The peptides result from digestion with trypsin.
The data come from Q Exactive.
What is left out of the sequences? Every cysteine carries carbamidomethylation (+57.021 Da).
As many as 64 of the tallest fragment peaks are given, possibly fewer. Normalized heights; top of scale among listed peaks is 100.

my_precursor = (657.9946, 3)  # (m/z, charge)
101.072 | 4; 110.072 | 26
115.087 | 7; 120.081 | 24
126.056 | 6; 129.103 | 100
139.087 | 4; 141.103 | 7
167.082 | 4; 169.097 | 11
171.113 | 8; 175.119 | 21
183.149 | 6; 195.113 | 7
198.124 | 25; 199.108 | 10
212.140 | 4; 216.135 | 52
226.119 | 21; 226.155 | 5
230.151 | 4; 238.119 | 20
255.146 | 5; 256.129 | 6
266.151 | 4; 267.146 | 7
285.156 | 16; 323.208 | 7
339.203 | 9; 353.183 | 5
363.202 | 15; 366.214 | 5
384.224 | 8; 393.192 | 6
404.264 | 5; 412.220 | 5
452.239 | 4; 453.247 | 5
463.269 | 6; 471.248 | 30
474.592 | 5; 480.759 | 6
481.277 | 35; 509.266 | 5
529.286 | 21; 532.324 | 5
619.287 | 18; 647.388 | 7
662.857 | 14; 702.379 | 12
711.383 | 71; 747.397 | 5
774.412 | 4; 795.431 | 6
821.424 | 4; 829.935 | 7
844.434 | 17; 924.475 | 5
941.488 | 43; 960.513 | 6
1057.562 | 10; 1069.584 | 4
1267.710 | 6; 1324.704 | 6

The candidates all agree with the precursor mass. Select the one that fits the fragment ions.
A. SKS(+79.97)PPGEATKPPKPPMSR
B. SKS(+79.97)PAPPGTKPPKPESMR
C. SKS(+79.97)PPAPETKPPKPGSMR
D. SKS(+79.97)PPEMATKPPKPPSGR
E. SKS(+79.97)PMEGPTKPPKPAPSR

The answer is B, SKS(+79.97)PAPPGTKPPKPESMR.

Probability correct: 98%
Annotated peaks:
175.119,y1
393.192,y3
619.287,y5
844.434,y7
941.488,y8
471.248,y8^2+
1069.584,y9
1324.704,y12
662.857,y12^2+
711.383,y13^2+
795.431,y15^2+
216.135,b2
702.379,y13-H2O^2+
829.935,y16-H3PO4^2+
198.124,b2-H2O
199.108,b2-NH3
285.156,b3-H3PO4
453.247,b5-H3PO4
141.103,int(PA-CO)
169.097,int(PA)
195.113,int(PP)
212.140,int(TK-H2O)
226.155,int(KP)
230.151,int(TK)
238.119,int(PGT-H2O)
256.129,int(PGT)
266.151,int(PAP)
323.208,int(KPP)
353.183,int(PPGT)
363.202,int(PAPP)
384.224,int(PGTK)
481.277,int(PPGTK)